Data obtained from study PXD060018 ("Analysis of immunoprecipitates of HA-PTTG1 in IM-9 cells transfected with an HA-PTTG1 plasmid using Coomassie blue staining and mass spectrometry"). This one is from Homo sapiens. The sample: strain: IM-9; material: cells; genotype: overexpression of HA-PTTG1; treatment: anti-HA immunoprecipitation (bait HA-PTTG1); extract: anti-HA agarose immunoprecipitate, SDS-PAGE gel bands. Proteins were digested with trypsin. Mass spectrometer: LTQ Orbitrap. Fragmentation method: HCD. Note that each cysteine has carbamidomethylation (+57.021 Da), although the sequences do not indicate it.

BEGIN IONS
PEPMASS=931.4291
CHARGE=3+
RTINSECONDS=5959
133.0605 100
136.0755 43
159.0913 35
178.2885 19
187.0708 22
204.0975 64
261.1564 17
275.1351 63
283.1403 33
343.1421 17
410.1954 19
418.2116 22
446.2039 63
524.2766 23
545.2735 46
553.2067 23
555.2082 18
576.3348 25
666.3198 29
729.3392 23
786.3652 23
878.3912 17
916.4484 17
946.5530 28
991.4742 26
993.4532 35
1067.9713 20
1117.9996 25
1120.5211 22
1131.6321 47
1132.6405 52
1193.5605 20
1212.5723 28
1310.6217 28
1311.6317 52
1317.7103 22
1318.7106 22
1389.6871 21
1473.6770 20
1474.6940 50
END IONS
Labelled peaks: no ion series assigned
Peptide candidates: none found